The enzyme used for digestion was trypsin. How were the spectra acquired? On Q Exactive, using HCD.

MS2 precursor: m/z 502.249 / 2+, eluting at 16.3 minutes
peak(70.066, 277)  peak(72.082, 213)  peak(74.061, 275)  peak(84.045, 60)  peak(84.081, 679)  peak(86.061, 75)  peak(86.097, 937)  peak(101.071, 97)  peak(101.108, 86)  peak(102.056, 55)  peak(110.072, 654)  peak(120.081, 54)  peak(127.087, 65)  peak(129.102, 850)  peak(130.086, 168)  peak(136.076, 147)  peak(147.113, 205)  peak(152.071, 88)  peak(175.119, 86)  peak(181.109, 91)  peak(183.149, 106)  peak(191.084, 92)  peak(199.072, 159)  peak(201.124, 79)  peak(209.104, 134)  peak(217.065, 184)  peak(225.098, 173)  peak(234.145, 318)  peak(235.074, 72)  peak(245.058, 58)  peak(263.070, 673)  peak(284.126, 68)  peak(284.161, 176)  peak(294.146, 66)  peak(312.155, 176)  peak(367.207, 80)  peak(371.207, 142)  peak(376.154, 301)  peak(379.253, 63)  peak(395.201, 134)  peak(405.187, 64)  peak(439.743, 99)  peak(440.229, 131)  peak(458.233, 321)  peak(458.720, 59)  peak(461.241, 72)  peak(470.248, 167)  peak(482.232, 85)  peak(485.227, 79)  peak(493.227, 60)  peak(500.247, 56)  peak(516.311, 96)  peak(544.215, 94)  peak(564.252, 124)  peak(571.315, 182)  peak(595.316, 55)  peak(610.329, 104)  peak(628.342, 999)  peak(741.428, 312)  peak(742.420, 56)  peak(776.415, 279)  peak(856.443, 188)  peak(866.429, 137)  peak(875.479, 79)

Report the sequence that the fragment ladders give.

With a charge of 2+, the precursor at m/z 502.249 amounts to 1002.483 Da as a neutral molecule.

From the C-terminus, the y series, with water plus one proton (19.018) as its origin:
y1 147.113: +128.095 = K
y2 234.145: +87.032 = S
y3 371.207: +137.062 = H
y4 458.233: +87.026 = S
y5 571.315: +113.082 = L/I
y6 628.342: +57.027 = G
y7 741.428: +113.086 = L/I
y8 856.443: +115.015 = D
What is left from the last y ion to MH+: 147.05 = M(+15.99)

Start at 1.007 (a proton) and follow the b series from the N-terminus:
b2 263.070: +262.063 = a gap (could be D + M(+15.99), or M + M, in either order)
b3 376.154: +113.084 = L/I

The matched peptide reads M(+15.99)DLGLSHSK and has a calculated mass of 1002.480 Da. The mass differences alone cannot distinguish L from I.

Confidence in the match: almost certain
Fragment matches: 147.113 y1; 234.145 y2; 371.207 y3; 458.233 y4; 571.315 y5; 628.342 y6; 741.428 y7; 856.443 y8; 263.070 b2; 376.154 b3; 129.102 y1-H2O; 130.086 y1-NH3; 440.229 y4-H2O; 610.329 y6-H2O; 199.072 b2-CH4SO; 245.058 b2-H2O; 312.155 b3-CH4SO; 235.074 a2; 470.248 precursor-CH4SO²⁺; 201.124 internal-LS; 225.098 internal-SH; 395.201 internal-GLSH; 84.081 immonium K-NH3; 86.097 immonium L/I; 101.108 immonium K; 110.072 immonium H